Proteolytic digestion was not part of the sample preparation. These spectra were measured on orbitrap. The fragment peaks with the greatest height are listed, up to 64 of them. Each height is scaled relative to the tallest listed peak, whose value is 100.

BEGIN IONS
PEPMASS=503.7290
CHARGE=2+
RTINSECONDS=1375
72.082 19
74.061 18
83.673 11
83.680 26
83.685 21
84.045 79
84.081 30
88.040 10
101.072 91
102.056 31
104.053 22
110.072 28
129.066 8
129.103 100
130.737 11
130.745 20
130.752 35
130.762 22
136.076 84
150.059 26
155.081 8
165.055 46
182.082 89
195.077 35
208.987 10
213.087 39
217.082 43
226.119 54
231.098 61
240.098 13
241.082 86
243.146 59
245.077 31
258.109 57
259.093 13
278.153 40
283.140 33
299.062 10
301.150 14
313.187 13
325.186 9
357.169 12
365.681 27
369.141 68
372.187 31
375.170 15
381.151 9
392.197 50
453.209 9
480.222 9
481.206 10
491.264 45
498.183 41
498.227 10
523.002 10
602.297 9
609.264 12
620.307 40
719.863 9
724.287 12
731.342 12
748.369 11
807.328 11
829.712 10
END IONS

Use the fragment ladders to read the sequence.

Precursor: m/z 503.7290; charge: 2+; neutral mass: 1005.443 Da.

The y ions, taken from the C-terminus, build up from water plus a proton (19.018):
y1 150.059: +131.041 = M
y2 278.153: +128.094 = K
y3 392.197: +114.044 = N
y4 491.264: +99.067 = V
y5 620.307: +129.043 = E
y6 748.369: +128.062 = Q
The whole peptide (MH+) lies 258.08 above the last y ion, matching perhaps E + E

Combined: <258.08>QEVNKM. These steps give only the mass of each gap.

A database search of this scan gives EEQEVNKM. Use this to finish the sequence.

258.08 Da is EE, whose residues add up to 258.085.
Calculated mass 1005.444 Da; observed 1005.443 Da.

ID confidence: 99%
Explained peaks:
ion	m/z
y1	150.059
y2	278.153
y3	392.197
y4	491.264
y5	620.307
y6	748.369
b2	259.093
y3-NH3	375.170
y5-H2O	602.297
y6-NH3	731.342
y6-H2O++	365.681
b2-H2O	241.082
b3-H2O	369.141
b4-H2O	498.183
a1	102.056
a2	231.098
imm. V	72.082
imm. E-H2O	84.045
imm. K-NH3	84.081
imm. Q	101.072
imm. M	104.053